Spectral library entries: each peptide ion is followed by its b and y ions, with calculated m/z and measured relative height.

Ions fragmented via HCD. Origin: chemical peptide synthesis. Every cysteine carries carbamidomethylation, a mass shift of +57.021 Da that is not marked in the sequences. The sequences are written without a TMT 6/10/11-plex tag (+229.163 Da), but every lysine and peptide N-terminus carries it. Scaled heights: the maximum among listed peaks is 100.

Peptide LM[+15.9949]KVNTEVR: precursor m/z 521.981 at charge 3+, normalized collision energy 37
175.119 <43%> y(1)
274.187 <100%> y(2)
343.254 <9%> b(1)
403.230 <2%> y(3)
424.277 <3%> b(3)²⁺
473.812 <3%> b(4)²⁺
490.290 <4%> b(2)
504.278 <3%> y(4)
530.833 <4%> b(5)²⁺
537.827 <7%> y(7)²⁺
581.357 <8%> b(6)²⁺
611.345 <2%> y(8)²⁺
618.321 <4%> y(5)
645.878 <26%> b(7)²⁺
695.412 <4%> b(8)²⁺
717.389 <4%> y(6)

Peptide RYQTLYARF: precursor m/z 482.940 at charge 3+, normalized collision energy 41
166.086 <22%> y(1)
193.639 <27%> b(1)²⁺
275.171 <4%> b(2)²⁺
322.187 <7%> y(2)
339.200 <6%> b(3)²⁺
386.271 <9%> b(1)
389.724 <29%> b(4)²⁺
393.224 <33%> y(3)
446.266 <64%> b(5)²⁺
527.798 <47%> b(6)²⁺
549.335 <78%> b(2)
556.288 <100%> y(4)
563.316 <25%> b(7)²⁺
669.372 <40%> y(5)
770.420 <31%> y(6)
778.441 <17%> b(4)
891.525 <24%> b(5)
898.478 <13%> y(7)
1054.588 <7%> b(6)
1061.542 <13%> y(8)

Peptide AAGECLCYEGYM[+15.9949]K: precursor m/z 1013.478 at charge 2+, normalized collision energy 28
301.207 <100%> b(1)
372.244 <93%> b(2)
376.276 <93%> y(1)
429.266 <25%> b(3)
523.311 <34%> y(2)
558.308 <99%> b(4)
686.374 <11%> y(3)
718.339 <50%> b(5)
743.396 <80%> y(4)
831.423 <61%> b(6)
863.378 <11%> y(12)²⁺
872.439 <30%> y(5)
991.454 <55%> b(7)
1035.502 <32%> y(6)
1154.517 <29%> b(8)
1195.532 <24%> y(7)
1283.560 <54%> b(9)
1308.617 <11%> y(8)
1340.581 <10%> b(10)
1468.647 <11%> y(9)
1503.645 <16%> b(11)
1650.680 <6%> b(12)
1654.711 <9%> y(11)

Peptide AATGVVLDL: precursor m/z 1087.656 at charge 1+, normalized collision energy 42
247.129 <2%> y(2)
301.207 <70%> b(1)
372.244 <49%> b(2)
473.292 <39%> b(3)
530.314 <100%> b(4)
629.382 <36%> b(5)
728.450 <6%> b(6)

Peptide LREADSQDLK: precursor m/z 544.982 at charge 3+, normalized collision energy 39
250.181 <5%> b(2)²⁺
314.703 <5%> b(3)²⁺
343.254 <2%> b(1)
350.221 <4%> b(4)²⁺
376.276 <42%> y(1)
407.735 <100%> b(5)²⁺
451.251 <6%> b(6)²⁺
489.360 <47%> y(2)
499.355 <2%> b(2)
515.280 <10%> b(7)²⁺
572.793 <65%> b(8)²⁺
604.387 <25%> y(3)
629.335 <4%> b(9)²⁺
645.846 <1%> y(9)²⁺
732.445 <4%> y(4)
814.462 <7%> b(5)
819.477 <21%> y(5)
901.494 <1%> b(6)
934.504 <1%> y(6)
1005.541 <1%> y(7)
1029.553 <1%> b(7)
1144.580 <6%> b(8)
1257.664 <1%> b(9)

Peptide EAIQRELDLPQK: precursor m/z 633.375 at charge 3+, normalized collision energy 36
301.197 <15%> y(3)²⁺
359.213 <8%> b(1)
376.276 <17%> y(1)
414.250 <7%> b(5)²⁺
430.250 <8%> b(2)
478.772 <6%> b(6)²⁺
504.334 <9%> y(2)
535.314 <3%> b(7)²⁺
543.334 <14%> b(3)
592.827 <100%> b(8)²⁺
601.387 <50%> y(3)
614.367 <2%> y(8)²⁺
649.369 <9%> b(9)²⁺
671.393 <8%> b(4)
678.396 <2%> y(9)²⁺
697.896 <2%> b(10)²⁺
714.471 <42%> y(4)
734.938 <2%> y(10)²⁺
761.925 <3%> b(11)²⁺
770.456 <8%> y(11)²⁺
829.498 <5%> y(5)
942.582 <3%> y(6)
956.536 <1%> b(6)
1071.625 <2%> y(7)
1184.647 <10%> b(8)
1297.731 <3%> b(9)

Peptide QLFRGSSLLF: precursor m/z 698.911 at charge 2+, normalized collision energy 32
166.086 <6%> y(1)
279.170 <9%> y(2)
358.229 <15%> b(1)
471.313 <7%> b(2)
503.288 <12%> b(7)²⁺
559.830 <41%> b(8)²⁺
616.372 <100%> b(9)²⁺
618.381 <6%> b(3)
774.482 <3%> b(4)
779.441 <4%> y(7)
926.509 <10%> y(8)
1005.568 <7%> b(7)
1039.594 <22%> y(9)
1118.652 <17%> b(8)
1231.736 <5%> b(9)

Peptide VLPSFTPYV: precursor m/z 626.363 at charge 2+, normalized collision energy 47
281.150 <22%> y(2)
329.239 <100%> b(1)
378.202 <6%> y(3)
442.323 <88%> b(2)
539.375 <6%> b(3)
626.407 <36%> b(4)
773.476 <10%> b(5)
874.524 <2%> b(6)

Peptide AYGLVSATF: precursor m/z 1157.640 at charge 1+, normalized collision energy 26
301.207 <16%> b(1)
464.271 <18%> b(2)
521.292 <14%> b(3)
634.376 <60%> b(4)
733.445 <100%> b(5)
820.477 <58%> b(6)
857.440 <6%> y(8)
891.514 <71%> b(7)
992.561 <83%> b(8)